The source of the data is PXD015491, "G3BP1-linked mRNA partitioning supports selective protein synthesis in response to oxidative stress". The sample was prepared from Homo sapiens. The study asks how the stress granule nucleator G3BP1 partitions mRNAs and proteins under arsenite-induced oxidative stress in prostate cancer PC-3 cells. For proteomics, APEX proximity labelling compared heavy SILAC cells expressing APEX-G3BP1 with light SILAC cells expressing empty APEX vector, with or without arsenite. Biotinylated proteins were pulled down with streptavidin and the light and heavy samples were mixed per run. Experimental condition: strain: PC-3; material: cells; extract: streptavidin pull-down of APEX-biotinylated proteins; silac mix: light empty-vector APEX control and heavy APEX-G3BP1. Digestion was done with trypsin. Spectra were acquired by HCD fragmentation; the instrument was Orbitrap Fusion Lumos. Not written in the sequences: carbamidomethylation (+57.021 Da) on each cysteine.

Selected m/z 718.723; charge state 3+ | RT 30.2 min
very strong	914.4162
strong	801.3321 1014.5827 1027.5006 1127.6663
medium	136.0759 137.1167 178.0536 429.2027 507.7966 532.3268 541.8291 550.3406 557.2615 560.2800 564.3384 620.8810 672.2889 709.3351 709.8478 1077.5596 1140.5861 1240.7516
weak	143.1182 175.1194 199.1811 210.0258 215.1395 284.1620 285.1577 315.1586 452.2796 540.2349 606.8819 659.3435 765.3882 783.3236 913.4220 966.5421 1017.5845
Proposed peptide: LK(+8)K(+8)LEEEQIILEDQNCK(+8)
Certainty: 99%
Could also be: none found
Mods: a heavy SILAC label on K2, a heavy SILAC label on K3 and a heavy SILAC label on K17
Intensity explained: 63%
Cleavages seen: 8 of 16
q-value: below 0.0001
From protein: Myosin-9 (MYH9, P35579)
Position in protein: 973-989
Order taken from the database: L1-Q8, C16-K17
Identified fragments:
914.4162: y7
801.3321: y6
1027.5006: y8
1014.5827: b8
1127.6663: b9
672.2889: y5
564.3384: b9 2+
507.7966: b8 2+
137.1167: y1-H2O
557.2615: y4
1240.7516: b10
620.8810: b10 2+
1140.5861: y9
429.2027: y3
315.1586: y2
540.2349: y4-NH3
783.3236: y6-H2O